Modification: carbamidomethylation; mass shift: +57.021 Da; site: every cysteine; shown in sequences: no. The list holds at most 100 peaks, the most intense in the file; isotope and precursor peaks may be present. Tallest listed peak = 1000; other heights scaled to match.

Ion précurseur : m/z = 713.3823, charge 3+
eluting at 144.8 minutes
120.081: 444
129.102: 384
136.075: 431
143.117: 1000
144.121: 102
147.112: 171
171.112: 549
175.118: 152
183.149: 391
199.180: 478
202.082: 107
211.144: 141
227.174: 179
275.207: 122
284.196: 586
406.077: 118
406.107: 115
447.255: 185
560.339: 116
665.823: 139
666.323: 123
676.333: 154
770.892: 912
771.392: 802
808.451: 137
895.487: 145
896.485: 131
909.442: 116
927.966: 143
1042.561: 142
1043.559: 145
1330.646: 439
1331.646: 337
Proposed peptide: GILLSNPICQFSTFIGDKK
Conf.: 99%
Competing matches: none
PTMs: only the fixed ones | Formula: C97H156N24O28S | Precursor error: +0.4 ppm | Share of listed intensity explained: 89% | Bond coverage: 11 of 18
Peak annotations:
mz,ion
147.11,y1
275.21,y2
447.26,y4
560.34,y5
808.45,y7
895.49,y8
1042.56,y9
1330.65,y11
665.82,y11^2
770.89,y13^2
927.97,y16^2
171.11,b2
284.20,b3
129.10,y1-H2O
143.12,a2
183.15,int PI-CO
199.18,int IL-CO
202.08,int SN
211.14,int PI
227.17,int IL
120.08,F immonium
144.12,a2 M+1
666.32,y11^2 M+1
771.39,y13^2 M+1
896.49,y8 M+1
1043.56,y9 M+1
1331.65,y11 M+1

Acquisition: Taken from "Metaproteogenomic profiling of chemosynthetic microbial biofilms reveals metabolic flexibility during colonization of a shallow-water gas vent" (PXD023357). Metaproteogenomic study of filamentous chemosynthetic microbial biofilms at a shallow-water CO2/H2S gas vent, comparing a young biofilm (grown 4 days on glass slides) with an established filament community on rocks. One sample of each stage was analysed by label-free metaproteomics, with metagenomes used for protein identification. Sample conditions: organism: microbial mat metagenome (Epsilon- and Gammaproteobacteria); material: filamentous microbial biofilm; setting: shallow-water marine gas vent, about 3 m depth; extract: total protein, Laemmli buffer and urea, in-gel trypsin digest; method: label-free nanoLC-MS/MS, C18, Q Exactive HF, data-dependent acquisition. Digestion enzyme: trypsin.